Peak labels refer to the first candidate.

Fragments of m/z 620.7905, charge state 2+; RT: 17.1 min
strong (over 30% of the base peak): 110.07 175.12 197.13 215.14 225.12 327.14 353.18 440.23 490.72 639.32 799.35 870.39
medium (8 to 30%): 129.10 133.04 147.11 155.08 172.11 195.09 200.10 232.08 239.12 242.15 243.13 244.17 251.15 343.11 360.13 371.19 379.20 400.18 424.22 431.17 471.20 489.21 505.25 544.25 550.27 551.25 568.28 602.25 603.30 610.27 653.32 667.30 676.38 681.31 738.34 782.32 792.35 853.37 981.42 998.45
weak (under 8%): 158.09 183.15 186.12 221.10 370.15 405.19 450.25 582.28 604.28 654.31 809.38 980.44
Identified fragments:
215.14,a2
870.39,y8
327.14,y3
353.18,b3-H2O
799.35,y7
110.07,imm H
639.32,y6
225.12,b2-H2O
440.23,y4
981.42,y9-NH3
568.28,y5
242.15,internal LQ
998.45,y9
251.15,internal LH
360.13,internal QAC(cam)
200.10,internal QA
243.13,b2
551.25,y5-NH3
195.09,internal HG
424.22,b4-H2O
782.32,y7-NH3
371.19,b3
431.17,internal QAC(cam)A
853.37,y8-NH3
172.11,internal QA-CO
232.08,internal AC(cam)
133.04,imm C(cam)
400.18,y7++
450.25,internal AQLH
Best candidate: ELQAC(cam)AQLHGN 0.99
PTMs: carbamidomethylation on C5; Formula: C50H81N17O18S; Monoisotopic mass: 1239.5666 Da; Error: -0.1 ppm; Backbone bonds with an ion: 7 of 10; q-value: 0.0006; Source protein: Keratin, type II cytoskeletal 78 (KRT78, A6QNX5); Residues: 304-314

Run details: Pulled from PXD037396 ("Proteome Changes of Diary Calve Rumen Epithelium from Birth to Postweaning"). Source organism: Bos taurus. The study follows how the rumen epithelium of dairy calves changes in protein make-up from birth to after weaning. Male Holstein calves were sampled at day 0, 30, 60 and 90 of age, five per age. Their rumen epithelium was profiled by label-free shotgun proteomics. The sample: strain: Holstein; material: rumen epithelium. Protease for the digest: trypsin. The fragmentation method was HCD, and the measurements were made on Q Exactive HF.